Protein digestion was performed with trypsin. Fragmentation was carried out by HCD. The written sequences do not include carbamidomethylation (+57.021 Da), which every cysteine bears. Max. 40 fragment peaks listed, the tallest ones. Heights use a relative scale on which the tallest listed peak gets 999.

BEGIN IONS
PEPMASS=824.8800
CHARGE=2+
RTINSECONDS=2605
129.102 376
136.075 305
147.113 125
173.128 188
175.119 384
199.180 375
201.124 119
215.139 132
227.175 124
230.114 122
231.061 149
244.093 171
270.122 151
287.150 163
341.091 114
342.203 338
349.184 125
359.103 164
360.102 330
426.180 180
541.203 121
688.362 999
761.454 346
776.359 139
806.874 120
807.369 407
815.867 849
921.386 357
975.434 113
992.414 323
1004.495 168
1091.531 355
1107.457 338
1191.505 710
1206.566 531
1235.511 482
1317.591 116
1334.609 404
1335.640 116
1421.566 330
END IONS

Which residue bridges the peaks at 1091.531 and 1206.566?
A gap of 115.035 fits aspartate (D), residue mass 115.027.

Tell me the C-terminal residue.
Arginine (R)

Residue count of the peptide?
14 residues in total.

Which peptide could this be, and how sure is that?
1. QWQDSSTQPELSSR	very strong

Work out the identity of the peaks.
y(6) = 688.362, precursor-H2O^2 = 815.867, y(11) = 1206.566, y(12) = 1334.609, y(1) = 175.119, y(10) = 1091.531, b(3)-NH3 = 426.180, y(9) = 1004.495, a(2) = 287.150, y(3) = 349.184, b(4)-NH3 = 541.203, y(12)-NH3 = 1317.591

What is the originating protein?
A disintegrin and metalloproteinase with thrombospondin motifs 12 (ADAMTS12, P58397), residues 1066 to 1079.

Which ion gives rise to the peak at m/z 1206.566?
At m/z 1206.566 the ion is y(11), which denotes the last 11 residues (DSSTQPELSSR), charge 1+.

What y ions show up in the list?
y1, y3, y6, y9, y10, y11 and y12.

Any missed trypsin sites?
None were missed.